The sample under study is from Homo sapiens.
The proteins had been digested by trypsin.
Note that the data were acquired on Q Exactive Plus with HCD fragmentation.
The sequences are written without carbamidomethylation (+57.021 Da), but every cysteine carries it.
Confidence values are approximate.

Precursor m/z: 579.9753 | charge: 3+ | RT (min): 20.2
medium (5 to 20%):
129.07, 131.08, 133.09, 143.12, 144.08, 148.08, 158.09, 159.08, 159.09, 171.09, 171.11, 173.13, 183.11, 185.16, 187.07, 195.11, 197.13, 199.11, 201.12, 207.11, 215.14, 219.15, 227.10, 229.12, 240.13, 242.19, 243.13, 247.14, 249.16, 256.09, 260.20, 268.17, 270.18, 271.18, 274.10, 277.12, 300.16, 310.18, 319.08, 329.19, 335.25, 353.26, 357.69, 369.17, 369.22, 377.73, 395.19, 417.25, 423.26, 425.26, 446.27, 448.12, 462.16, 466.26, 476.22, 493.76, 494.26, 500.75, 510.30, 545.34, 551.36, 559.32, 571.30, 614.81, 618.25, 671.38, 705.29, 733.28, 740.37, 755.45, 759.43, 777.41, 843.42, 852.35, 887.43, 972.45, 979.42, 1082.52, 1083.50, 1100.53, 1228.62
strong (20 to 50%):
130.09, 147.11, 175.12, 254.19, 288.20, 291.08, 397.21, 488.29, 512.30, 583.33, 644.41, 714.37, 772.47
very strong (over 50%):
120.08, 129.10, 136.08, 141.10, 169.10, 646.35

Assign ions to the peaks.
147.11 y1+; 260.20 y2+; 423.26 y3+; 671.38 y5+; 843.42 y7+; 1100.53 y9+; 1228.62 y10+; 614.81 y10++; 169.10 b2+; 268.17 b3+; 397.21 b4+; 510.30 b5+; 129.10 y1-H2O+; 130.09 y1-NH3+; 242.19 y2-H2O+; 1082.52 y9-H2O+; 1083.50 y9-NH3+; 141.10 a2+; 369.22 a4+; 256.09 internal GDT-H2O; 274.10 internal GDT; 300.16 internal AVE; 120.08 immonium F; 136.08 immonium Y

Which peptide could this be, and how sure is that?
PAVEIKQEGDTFYIK (confidence 0.99)

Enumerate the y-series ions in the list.
y1, y2, y3, y5, y7, y9 and y10.

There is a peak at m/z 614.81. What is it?
The peak at m/z 614.81 is assigned to y10++, which represents the last 10 residues (KQEGDTFYIK), charge 2+.

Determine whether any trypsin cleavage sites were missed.
Yes; the enzyme missed 1, after K6.